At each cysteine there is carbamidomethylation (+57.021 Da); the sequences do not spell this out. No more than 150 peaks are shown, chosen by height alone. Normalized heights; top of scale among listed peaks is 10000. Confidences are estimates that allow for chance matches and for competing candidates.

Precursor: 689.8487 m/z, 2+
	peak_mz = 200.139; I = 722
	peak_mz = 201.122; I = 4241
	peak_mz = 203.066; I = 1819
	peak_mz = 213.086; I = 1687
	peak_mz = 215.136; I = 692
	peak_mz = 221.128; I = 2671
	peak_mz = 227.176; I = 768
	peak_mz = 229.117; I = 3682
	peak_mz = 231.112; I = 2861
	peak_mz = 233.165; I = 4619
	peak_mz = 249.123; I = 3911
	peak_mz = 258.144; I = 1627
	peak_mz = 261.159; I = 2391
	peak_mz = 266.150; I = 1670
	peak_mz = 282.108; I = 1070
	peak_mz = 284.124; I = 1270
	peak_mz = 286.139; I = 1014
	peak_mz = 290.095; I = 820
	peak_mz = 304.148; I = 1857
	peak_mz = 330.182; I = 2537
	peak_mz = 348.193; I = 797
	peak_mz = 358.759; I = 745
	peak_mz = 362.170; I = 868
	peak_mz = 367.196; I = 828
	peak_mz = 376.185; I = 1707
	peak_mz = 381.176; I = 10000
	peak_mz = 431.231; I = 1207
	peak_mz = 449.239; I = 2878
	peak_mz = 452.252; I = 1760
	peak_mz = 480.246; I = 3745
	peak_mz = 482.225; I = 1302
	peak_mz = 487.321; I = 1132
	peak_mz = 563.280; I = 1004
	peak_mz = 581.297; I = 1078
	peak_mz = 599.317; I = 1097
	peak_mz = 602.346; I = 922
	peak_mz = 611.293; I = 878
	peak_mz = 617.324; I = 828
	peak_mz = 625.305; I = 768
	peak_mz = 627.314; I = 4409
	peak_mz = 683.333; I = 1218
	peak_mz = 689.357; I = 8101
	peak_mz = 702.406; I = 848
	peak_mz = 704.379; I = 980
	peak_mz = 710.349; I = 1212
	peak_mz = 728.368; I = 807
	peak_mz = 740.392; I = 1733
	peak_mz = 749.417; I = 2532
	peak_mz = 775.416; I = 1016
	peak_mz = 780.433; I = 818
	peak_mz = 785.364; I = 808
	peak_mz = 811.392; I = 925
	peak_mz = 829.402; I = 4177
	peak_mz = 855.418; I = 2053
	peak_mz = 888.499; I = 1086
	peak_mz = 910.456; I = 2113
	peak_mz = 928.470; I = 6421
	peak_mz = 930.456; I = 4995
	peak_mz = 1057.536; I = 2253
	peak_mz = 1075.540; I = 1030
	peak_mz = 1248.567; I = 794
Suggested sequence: FTVTPPADVFIDG
How sure: near certain
Modified residues: none
Formula: C65H95N13O20
Monoisotopic mass: 1377.6816 Da
Explained intensity: 53%
Bond coverage: 6 of 12
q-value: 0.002
Protein: Photosystem II extrinsic protein U (psbU, P74765)
Observed mass: 1377.683 Da
Specificity: one end was not made by the enzyme
Ions assigned: 221.128 a2 | 231.112 b2-18 | 249.123 b2 | 266.150 int PPA | 284.124 int PAD | 286.139 y3-18 | 304.148 y3 | 330.182 b3-18 | 348.193 b3 | 362.170 int DVF | 367.196 int TPPA | 376.185 int FID | 381.176 int PPAD | 431.231 b4-18 | 449.239 b4 | 480.246 int PPADV | 627.314 int PPADVF | 811.392 b8-18 | 829.402 b8 | 910.456 b9-18 | 928.470 b9 | 930.456 y9 | 1057.536 b10-18 | 1075.540 b10

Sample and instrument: Organisms in this study: Synechococcus sp. and Picosynechococcus sp. PCC 7002. Experimental condition: strain: PCC 7002; material: cells; medium: A+ medium, 37 °C, continuous light; treatment: biotin-phenol 2.5 mM 30 min then H2O2 10 mM 1 min (APEX2 labelling); extract: streptavidin enrichment of biotinylated proteins, on-bead trypsin digest. Protease for the digest: trypsin. Which instrument? Q Exactive HF-X. Processing: isotope clusters collapsed and converted to charge 1; other peaks left as measured.